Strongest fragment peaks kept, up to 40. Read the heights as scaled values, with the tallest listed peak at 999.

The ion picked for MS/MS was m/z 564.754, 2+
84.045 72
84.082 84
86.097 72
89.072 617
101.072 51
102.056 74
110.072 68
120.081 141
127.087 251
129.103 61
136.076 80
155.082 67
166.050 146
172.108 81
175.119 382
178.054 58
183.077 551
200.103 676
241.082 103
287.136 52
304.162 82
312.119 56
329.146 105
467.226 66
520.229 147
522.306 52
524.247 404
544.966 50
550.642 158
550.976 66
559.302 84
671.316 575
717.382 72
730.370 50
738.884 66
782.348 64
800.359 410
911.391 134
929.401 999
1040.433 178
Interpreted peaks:
y1 +R: 175.12
y2 +E: 304.16
y3 +Y: 467.23
y4 +G: 524.25
y5 +F: 671.32
y6 +E: 800.36
y7 +E: 929.40
b2 +AQ: 200.10
b3 +E: 329.15
y2-NH3: 287.14
y6-H2O: 782.35
y7-H2O: 911.39
y8-NH3: 1040.43
y8-H2O 2+: 520.23
b2-NH3: 183.08
b3-NH3: 312.12
a2: 172.11
Imm-E-H2O: 84.05
Imm-Q: 101.07
Imm-E: 102.06
Imm-F: 120.08
Imm-Y: 136.08
Putative peptide: AQEEFGYER (high)
Modifications: none; Share of listed intensity explained: 72%; Protein: Uncharacterized protein (NITINOP_1581, A0A0S4KQ46); Residues the ladder does not order: A1-Q2

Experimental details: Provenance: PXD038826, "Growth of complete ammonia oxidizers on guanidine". The material is from Candidatus Nitrospira inopinata. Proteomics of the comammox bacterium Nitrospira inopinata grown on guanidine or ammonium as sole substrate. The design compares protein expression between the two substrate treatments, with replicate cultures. Protein cleavage by trypsin. The instrument in this experiment was Q Exactive HF; ions were fragmented by HCD.